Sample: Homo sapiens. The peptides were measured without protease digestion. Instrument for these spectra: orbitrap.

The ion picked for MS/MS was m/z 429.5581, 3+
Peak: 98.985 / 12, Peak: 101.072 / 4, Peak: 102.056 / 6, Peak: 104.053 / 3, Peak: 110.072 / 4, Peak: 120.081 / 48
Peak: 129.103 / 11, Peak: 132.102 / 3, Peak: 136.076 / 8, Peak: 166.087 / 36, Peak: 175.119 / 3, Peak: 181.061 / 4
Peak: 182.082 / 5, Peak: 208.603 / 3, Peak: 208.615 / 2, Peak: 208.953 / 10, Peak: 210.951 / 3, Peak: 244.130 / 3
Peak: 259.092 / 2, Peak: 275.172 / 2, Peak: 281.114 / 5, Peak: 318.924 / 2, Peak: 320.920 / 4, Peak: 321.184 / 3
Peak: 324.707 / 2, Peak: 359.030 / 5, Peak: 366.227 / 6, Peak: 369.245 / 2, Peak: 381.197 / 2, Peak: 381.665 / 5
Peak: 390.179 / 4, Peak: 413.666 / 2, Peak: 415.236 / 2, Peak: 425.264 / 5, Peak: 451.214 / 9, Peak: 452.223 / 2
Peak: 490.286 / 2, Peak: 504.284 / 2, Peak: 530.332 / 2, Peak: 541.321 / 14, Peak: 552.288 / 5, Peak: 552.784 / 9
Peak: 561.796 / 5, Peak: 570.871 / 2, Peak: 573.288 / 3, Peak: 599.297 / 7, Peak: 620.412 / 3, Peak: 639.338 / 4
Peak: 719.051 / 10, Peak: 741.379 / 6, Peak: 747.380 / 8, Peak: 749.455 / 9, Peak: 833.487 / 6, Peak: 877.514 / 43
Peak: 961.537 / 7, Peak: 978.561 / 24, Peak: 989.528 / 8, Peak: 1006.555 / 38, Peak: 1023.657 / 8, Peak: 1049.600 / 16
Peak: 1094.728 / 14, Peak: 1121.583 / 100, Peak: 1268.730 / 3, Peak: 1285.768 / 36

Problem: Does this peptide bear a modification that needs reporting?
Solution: No reportable modification.

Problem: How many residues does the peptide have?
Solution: 10 residues.

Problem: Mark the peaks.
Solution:
166.087  y1 +F
281.114  y2 +D
275.172  b4 2+
324.707  b5 2+ +V
749.455  b6 +T
877.514  b7 +Q
1006.555  b8 +E
1121.583  b9 +D
366.227  b6-H2O 2+
989.528  b8-NH3
552.288  b9-H2O 2+
552.784  b9-NH3 2+
978.561  a8
101.072  immonium Q
102.056  immonium E
110.072  immonium H
120.081  immonium F

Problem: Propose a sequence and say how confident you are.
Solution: RRVHVTQEDF
Posterior probability: 99%

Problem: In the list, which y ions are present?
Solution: y1 and y2.

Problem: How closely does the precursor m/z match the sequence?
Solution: Calc. m/z 429.5582, error -0.2 ppm.

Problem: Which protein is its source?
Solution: 26S proteasome regulatory subunit 8 (PSMC5, P62195), residues 374 to 383.

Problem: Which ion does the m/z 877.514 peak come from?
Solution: Ion: b7. m/z: 877.514. Corresponds to the first 7 residues (RRVHVTQ), charge 1+.